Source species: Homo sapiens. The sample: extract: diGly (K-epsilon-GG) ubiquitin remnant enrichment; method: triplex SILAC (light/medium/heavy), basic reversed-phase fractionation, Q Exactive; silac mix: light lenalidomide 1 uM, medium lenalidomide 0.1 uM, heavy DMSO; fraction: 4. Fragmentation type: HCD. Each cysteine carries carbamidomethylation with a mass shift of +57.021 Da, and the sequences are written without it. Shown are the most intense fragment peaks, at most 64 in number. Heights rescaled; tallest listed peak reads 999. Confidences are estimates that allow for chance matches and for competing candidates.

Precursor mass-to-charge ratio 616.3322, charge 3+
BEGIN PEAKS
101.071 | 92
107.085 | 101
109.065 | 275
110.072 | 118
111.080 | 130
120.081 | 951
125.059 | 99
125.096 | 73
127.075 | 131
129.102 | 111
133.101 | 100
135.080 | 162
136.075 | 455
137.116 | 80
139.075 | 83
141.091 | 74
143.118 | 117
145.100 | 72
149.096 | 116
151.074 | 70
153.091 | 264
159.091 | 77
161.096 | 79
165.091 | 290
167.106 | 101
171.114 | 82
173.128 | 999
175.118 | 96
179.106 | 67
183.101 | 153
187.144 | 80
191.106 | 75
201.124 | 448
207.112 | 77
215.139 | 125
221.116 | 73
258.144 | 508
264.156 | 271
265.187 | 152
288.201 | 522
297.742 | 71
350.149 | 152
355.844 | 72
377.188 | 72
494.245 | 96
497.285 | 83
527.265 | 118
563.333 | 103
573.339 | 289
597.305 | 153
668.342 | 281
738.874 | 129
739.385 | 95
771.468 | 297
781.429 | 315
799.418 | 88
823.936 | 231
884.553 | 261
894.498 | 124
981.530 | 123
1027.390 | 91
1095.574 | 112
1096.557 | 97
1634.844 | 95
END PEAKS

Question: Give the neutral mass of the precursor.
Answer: 1845.975 Da, the result of (m/z minus 1.00728) times 3.

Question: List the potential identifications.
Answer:
#1 SLGLSFFNSILAHGDLR, secure, 99%

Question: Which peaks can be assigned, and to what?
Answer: 175.118 (y1), 288.201 (y2), 597.305 (y5), 668.342 (y6), 781.429 (y7), 894.498 (y8), 981.530 (y9), 1095.574 (y10), 738.874 (y13 2+), 823.936 (y15 2+), 201.124 (b2), 258.144 (b3), 173.128 (a2), 143.118 (LG-CO internal), 171.114 (LG internal), 110.072 (immonium H), 120.081 (immonium F)